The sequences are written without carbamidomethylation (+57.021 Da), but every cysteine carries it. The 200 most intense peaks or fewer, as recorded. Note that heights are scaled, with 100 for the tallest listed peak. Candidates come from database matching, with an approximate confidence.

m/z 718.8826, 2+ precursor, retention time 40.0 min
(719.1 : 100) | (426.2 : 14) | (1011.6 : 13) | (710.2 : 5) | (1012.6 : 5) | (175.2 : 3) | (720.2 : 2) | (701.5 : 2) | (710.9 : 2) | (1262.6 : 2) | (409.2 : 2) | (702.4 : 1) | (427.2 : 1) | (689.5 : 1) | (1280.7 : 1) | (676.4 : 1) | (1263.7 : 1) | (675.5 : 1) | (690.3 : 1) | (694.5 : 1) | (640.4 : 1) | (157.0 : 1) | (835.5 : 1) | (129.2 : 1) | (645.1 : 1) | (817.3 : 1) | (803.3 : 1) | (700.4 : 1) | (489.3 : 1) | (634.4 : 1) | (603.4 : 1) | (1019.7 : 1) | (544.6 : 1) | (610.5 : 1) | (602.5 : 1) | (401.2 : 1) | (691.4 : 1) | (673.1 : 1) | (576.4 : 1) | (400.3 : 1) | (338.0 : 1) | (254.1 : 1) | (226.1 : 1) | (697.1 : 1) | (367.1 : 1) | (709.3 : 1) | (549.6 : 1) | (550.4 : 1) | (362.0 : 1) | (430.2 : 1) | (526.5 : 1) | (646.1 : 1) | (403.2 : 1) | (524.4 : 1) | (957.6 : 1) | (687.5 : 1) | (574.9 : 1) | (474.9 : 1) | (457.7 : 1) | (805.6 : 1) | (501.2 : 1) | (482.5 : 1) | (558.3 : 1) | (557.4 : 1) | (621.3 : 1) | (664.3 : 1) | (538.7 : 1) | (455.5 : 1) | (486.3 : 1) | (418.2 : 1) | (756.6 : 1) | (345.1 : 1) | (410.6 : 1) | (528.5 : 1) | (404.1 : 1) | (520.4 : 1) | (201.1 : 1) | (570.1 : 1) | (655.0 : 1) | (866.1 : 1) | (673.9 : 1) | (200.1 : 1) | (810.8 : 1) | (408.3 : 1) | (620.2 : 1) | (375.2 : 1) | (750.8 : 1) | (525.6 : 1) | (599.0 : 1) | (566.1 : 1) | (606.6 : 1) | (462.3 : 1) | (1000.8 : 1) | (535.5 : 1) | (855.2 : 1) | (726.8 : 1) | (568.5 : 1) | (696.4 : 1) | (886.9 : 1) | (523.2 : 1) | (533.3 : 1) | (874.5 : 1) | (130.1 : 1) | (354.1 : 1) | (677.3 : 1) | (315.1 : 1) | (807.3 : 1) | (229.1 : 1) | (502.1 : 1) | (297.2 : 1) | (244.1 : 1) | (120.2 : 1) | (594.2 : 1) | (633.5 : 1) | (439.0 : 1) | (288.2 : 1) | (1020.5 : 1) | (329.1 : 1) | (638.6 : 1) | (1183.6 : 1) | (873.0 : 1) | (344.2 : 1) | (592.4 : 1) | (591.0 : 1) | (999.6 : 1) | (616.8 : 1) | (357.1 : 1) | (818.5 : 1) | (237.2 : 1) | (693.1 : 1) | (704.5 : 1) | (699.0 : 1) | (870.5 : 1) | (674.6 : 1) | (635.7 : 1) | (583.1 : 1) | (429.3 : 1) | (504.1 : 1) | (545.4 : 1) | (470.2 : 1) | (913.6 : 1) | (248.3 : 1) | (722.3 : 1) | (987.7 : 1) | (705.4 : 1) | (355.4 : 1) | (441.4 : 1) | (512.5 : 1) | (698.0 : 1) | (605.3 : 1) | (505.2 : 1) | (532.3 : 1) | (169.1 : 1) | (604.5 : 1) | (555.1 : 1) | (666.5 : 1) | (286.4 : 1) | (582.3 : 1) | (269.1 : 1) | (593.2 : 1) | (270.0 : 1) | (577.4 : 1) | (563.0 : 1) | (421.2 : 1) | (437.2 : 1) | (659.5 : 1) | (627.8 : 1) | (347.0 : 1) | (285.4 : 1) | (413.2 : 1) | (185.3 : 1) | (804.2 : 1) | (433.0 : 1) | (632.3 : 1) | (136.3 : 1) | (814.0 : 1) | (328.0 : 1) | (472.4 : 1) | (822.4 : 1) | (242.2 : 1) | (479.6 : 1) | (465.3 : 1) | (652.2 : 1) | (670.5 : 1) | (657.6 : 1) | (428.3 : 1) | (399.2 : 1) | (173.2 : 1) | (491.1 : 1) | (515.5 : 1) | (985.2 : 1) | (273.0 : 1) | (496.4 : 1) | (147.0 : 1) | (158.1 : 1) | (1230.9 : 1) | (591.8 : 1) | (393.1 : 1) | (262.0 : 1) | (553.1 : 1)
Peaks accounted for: 175.2 y1 +R, 418.2 y4 +GAD, 489.3 y5 +A, 1011.6 y10, 1183.6 y12 +GD, 1280.7 y13 +P, 254.1 b2 +RP, 426.2 b4 +GD, 523.2 b5 +P, 835.5 b8 +AQI, 1019.7 b10 +IA, 1262.6 b13 +GAD, 344.2 y3-NH3, 400.3 y4-H2O, 401.2 y4-NH3, 237.2 b2-NH3, 408.3 b4-H2O, 409.2 b4-NH3, 576.4 b6-H2O, 704.5 b7-H2O, 129.2 a1, 710.2 precursor-H2O++, 427.2 b4 M+1, 577.4 b6-H2O M+1, 1012.6 y10 M+1, 1020.5 b10 M+1, 1263.7 b13 M+1
Top candidate: RPGDPAQIIAGADR
Confidence: 99%
Modified residues: none | Formula: C60H101N21O20 | Error: -1.8 ppm | Intensity explained: 24% | Order taken from the database: G3-D4, A6-I8, G11-D13

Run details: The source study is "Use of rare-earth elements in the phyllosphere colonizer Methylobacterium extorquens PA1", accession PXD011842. The sample comes from Methylorubrum extorquens PA1. Conditions of this sample: strain: PA1; material: bacterial cells. Enzymatic digestion was performed using trypsin. Precursors were fragmented using HCD; instrument: Orbitrap Fusion. The fragment scans are low resolution (about ±0.5 m/z).